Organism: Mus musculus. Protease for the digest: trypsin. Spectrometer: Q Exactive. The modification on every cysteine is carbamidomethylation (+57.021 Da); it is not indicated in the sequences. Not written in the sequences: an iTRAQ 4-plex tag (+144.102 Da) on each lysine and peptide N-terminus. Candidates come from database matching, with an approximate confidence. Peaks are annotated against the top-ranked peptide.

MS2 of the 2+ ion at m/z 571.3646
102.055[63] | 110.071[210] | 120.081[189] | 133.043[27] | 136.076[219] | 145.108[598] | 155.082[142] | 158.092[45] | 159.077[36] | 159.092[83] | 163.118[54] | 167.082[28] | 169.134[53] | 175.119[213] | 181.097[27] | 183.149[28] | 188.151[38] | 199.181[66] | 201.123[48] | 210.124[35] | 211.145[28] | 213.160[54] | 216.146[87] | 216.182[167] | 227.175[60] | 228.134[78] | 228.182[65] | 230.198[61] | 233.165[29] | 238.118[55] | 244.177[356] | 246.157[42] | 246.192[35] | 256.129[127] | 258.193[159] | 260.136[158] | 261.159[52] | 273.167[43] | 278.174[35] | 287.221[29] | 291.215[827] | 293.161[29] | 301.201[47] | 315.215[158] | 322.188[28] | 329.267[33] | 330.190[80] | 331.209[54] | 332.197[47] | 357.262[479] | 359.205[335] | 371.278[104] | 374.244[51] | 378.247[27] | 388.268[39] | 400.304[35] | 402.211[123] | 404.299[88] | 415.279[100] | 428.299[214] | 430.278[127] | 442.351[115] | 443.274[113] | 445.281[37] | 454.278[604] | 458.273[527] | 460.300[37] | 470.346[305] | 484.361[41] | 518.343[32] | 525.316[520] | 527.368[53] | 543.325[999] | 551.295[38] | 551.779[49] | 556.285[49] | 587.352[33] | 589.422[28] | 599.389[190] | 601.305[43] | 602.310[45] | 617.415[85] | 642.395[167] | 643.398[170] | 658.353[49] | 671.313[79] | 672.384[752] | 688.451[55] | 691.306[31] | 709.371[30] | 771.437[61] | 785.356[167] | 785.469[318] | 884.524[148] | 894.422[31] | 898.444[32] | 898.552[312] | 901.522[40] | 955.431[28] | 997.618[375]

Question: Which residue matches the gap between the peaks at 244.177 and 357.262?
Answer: The spacing of 113.085 matches leucine or isoleucine (L/I), whose residue mass is 113.084.

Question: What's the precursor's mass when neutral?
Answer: 1140.715 Da, from (m/z − 1.00728) × 2.

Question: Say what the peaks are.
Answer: {"F immonium": 120.081, "Y immonium": 136.076, "intact tag": 145.108, "a1": 216.182, "b1": 244.177, "y1": 291.215, "a2": 329.267, "internal-IFA": 332.197, "b2": 357.262, "internal-LIF": 374.244, "a3": 442.351, "internal-LIFA": 445.281, "y2": 454.278, "b3": 470.346, "y3": 525.316, "a4": 589.422, "b4": 617.415, "y4": 672.384, "b5": 688.451, "y5": 785.469, "y6": 898.552}

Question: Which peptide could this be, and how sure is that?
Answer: VLIFAYK [very strong]

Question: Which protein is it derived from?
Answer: Tripeptidyl-peptidase 2 (Tpp2, Q64514), residues 1194 to 1200.